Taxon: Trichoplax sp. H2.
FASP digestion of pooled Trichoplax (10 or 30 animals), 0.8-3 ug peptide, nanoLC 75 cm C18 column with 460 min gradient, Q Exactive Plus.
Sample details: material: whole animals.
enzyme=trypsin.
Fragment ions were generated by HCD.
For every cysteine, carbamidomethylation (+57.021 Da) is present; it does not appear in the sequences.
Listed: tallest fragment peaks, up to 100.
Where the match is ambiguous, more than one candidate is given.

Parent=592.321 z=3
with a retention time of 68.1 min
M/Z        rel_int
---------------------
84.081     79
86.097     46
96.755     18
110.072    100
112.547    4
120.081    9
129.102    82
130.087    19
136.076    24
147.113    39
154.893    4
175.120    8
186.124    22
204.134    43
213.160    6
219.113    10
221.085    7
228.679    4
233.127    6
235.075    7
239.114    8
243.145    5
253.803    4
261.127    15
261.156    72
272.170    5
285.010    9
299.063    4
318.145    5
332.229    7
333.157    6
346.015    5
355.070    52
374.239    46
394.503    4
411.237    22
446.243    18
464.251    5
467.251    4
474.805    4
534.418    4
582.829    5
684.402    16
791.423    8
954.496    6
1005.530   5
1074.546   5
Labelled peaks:
147.113 y1 +K
204.134 y2 +G
791.423 y8
954.496 y9 +Y
186.124 b2 +KG
684.402 b7
411.237 b8^2 +H
129.102 y1-18
130.087 y1-17
84.081 imm K-17
86.097 imm L/I
110.072 imm H
136.076 imm Y
Peptide: KGQTAVVHYTGTLTNGK (90%)
Formula: C77H127N23O25; Explained intensity: 57%; Backbone bonds with an ion: 6 of 16; Source protein: peptidylprolyl isomerase (TRIADDRAFT_50462, B3S1U6); Location: 21-37; Order not fixed by the main ion series: K1-G2, Q3-V7, T10-N15